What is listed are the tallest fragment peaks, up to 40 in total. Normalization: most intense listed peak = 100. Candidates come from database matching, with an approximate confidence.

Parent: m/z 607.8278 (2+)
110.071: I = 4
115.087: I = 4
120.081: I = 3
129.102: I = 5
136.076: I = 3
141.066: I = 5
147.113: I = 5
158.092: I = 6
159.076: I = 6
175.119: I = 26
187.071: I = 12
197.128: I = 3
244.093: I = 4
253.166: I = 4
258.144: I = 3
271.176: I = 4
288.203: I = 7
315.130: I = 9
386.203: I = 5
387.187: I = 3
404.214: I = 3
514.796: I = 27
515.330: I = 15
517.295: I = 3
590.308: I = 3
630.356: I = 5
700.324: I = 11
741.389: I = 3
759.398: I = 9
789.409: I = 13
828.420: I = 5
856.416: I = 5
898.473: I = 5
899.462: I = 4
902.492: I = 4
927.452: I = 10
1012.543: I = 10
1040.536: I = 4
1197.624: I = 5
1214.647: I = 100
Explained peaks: 175.12 is y1 +R, 288.20 is y2 +L, 515.33 is y5 +GVA, 630.36 is y6 +D, 759.40 is y7 +E, 514.80 is y9^2 +LR, 187.07 is b2 +GE, 700.32 is b6, 856.42 is b8 +GV, 927.45 is b9 +A, 1040.54 is b10 +L, 158.09 is y1-NH3, 271.18 is y2-NH3, 741.39 is y7-H2O, 898.47 is y8-NH3, 159.08 is a2, 828.42 is a8, 899.46 is a9, 1012.54 is a10, 1214.65 is parent
Proposed peptides: {"GELREDGVALR": "firm"}
PTMs: none
Formula: C50H87N17O18
Calculated mass: 1213.6415 Da
Error: -0.4 ppm
Bond coverage: 7 of 10
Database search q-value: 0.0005
Measured neutral mass: 1213.641 Da

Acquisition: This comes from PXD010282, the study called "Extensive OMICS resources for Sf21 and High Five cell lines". The study's record names Spodoptera frugiperda and Trichoplusia ni. Conditions of this sample: strain: Sf21; material: cells; extract: tryptic peptides, high pH reversed-phase prefractionated; method: MaxQuant Andromeda peak list, HCD FTMS. Digestion was done with trypsin. Note that fragments of known charge are reported as if singly charged.